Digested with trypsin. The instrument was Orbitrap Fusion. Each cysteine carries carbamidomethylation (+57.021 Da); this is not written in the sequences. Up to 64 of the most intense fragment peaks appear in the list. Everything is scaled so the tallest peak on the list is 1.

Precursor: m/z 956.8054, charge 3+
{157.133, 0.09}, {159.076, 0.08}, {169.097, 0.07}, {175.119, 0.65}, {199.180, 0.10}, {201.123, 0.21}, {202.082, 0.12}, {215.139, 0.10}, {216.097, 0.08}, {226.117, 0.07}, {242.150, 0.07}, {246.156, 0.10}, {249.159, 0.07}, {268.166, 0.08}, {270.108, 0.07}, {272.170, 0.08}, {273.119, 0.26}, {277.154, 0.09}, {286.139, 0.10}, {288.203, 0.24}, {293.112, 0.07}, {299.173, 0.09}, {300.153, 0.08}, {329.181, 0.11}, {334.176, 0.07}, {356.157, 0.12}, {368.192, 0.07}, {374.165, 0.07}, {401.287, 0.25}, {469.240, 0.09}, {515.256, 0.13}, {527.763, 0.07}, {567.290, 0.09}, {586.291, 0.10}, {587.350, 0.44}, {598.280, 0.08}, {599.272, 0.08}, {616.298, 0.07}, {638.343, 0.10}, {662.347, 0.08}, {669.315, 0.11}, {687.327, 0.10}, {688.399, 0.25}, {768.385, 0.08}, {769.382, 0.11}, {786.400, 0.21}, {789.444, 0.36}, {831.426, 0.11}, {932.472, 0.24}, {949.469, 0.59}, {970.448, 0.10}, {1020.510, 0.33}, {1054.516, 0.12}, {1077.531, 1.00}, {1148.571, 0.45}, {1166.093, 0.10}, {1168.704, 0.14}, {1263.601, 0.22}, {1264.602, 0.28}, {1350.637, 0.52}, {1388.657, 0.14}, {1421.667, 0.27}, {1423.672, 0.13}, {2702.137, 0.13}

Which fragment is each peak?
y1 (175.12) | y2 (288.20) | y3 (401.29) | y5 (587.35) | y6 (688.40) | y7 (789.44) | y8 (949.47) | y9 (1020.51) | y10 (1077.53) | y11 (1148.57) | y12 (1263.60) | y13 (1350.64) | y14 (1421.67) | b2 (202.08) | b3 (273.12) | b4 (374.17) | b6 (616.30) | b7 (687.33) | b8 (786.40) | b4-H2O (356.16) | b5-H2O (469.24) | b6-H2O (598.28) | b6-NH3 (599.27) | b7-H2O (669.32) | b8-H2O (768.39) | b8-NH3 (769.38) | b12-H2O (1054.52) | int GT (159.08) | int TL (215.14) | int GGT (216.10) | int YL-CO (249.16) | int YL (277.15) | int EAV (300.15) | int GTAV (329.18) | int AVY (334.18) | y12+i (1264.60)

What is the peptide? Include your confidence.
SNATLEAVGGTAVYLASDAGACTTGEIIR
ID confidence: 99%
Close rivals: none

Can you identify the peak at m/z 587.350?
m/z 587.350, ion y5, the last 5 residues (GEIIR), charge 1+.

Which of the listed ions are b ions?
b2, b3, b4, b6, b7 and b8.